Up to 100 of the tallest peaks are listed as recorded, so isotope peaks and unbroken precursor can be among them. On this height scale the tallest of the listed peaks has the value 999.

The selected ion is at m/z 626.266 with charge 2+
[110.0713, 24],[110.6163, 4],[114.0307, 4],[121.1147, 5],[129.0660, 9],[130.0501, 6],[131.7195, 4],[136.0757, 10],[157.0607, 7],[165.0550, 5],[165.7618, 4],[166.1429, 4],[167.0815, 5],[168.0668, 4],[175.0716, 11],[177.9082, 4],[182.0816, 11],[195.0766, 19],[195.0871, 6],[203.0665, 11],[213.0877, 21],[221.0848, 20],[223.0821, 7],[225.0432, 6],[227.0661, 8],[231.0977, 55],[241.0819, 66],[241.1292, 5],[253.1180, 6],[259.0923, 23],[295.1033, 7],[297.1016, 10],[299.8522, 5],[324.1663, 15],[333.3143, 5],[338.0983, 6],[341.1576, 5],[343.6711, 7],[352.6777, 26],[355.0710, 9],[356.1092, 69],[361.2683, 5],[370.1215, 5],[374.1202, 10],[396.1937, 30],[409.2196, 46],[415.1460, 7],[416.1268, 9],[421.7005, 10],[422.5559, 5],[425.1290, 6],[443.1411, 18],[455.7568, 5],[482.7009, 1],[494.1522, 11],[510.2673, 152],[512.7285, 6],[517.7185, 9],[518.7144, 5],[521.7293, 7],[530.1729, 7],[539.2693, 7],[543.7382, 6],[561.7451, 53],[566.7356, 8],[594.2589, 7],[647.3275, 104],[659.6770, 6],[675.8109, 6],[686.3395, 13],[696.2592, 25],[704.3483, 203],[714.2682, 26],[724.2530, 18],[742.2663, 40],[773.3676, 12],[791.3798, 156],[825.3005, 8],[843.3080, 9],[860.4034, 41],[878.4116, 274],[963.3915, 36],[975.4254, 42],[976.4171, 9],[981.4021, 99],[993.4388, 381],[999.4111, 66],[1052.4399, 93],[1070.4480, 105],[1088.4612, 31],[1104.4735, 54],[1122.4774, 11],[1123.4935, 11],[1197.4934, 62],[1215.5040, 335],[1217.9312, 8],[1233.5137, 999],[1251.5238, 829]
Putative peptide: EEDSSGHTRAY
Probability: 99%
Monoisotopic mass: 1250.5164 Da | Order not fixed by the main ion series: none
Ions assigned: prec 1251.52, y9 993.44, y8 878.41, y6 704.35, y7 791.38, y4 510.27, b10 1070.45, y5 647.33, b9-H2O 981.40, b10-H2O 1052.44, b3-H2O 356.11, b9 999.41, b2-H2O 241.08, a2 231.10, y10-H2O 1104.47, y10 2+ 561.75, y3 409.22, y9-H2O 975.43, y8-H2O 860.40, b7 742.27, y7 2+ 396.19, y6 2+ 352.68, a7 714.27, H immonium 110.07, b2 259.09, b4-H2O 443.14, b7-H2O 724.25, y5 2+ 324.17, y6-H2O 686.34, y7-H2O 773.37, DS internal 203.07, y1 182.08, SS internal 175.07, y10 1122.48, Y immonium 136.08, b3 374.12, b8 843.31, b8-H2O 825.30, y6-H2O 2+ 343.67, SS-H2O internal 157.06, b5-H2O 530.17, y2 253.12, GH internal 195.09

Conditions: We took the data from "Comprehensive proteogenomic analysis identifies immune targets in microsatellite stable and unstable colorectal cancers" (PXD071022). Sample species: Homo sapiens. Experimental condition: material: primary tumor tissue (sigmoid colon); clinical group: colon adenocarcinoma; extract: HLA class I peptides (W6/32 immunoprecipitation). These peptides were analyzed without prior protease digestion. For these measurements the instrument was Orbitrap Ascend.